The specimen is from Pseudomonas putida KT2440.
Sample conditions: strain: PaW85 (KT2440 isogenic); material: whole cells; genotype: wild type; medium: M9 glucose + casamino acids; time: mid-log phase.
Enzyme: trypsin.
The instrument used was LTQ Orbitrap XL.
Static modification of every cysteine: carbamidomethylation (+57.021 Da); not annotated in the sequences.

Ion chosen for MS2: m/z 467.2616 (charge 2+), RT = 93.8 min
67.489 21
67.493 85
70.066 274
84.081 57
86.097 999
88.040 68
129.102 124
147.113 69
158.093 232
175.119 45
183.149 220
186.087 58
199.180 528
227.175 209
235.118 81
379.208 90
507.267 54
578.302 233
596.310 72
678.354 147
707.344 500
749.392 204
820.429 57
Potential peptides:
1. LLEAQGFR - 99%
Monoisotopic mass: 932.5080 Da | Error: +0.7 ppm | Backbone bonds with an ion: 6 of 7 | Protein: UPF0313 protein PP_4872 (PP_4872, Q88DF3) | Protein's organism: Pseudomonas putida | Precursor neutral mass: 932.509 Da | Order taken from the database: G6-F7
Peaks accounted for: Imm-L/I (86.097), y_1-NH3 (158.093), y_1 (175.119), int(QG) (186.087), a_2 (199.180), b_2 (227.175), y_3 (379.208), y_4 (507.267), y_5 (578.302), y_6 (707.344), y_7 (820.429)